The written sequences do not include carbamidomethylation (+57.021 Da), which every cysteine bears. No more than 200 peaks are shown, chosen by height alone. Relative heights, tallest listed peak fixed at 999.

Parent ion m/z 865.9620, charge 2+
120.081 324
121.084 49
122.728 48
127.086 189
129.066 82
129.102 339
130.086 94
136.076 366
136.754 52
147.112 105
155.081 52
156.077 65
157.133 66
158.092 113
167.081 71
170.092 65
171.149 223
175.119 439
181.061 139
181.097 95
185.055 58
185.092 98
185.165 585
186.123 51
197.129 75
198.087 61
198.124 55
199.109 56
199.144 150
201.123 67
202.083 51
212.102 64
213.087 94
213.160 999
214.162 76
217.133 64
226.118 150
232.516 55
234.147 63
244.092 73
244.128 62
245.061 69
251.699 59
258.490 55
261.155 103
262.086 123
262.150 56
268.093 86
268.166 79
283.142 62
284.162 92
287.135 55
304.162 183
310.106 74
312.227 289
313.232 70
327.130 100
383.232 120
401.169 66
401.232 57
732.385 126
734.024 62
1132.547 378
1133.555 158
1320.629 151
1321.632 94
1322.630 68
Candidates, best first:
#1 LVVVSTPSSELSVEER (90%)
Formula: C74H127N19O28
Calculated monoisotopic mass: 1729.9098 Da
Mass error: -0.2 ppm
Backbone bonds with an ion: 7 of 15
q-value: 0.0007
Precursor neutral mass: 1729.909 Da
Peak annotations: 158.092 (y1-NH3) | 175.119 (y1) | 185.165 (a2) | 213.160 (b2) | 214.162 (b2 iso1) | 287.135 (y2-NH3) | 304.162 (y2) | 312.227 (b3) | 313.232 (b3 iso1) | 401.169 (int(PSSE)) | 732.385 (y6) | 1132.547 (y10) | 1133.555 (y10 iso1) | 1320.629 (y12) | 1321.632 (y12 iso1) | 1322.630 (y12 iso2)

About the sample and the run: The protein sample was treated with trypsin for digestion. Fragmentation by HCD.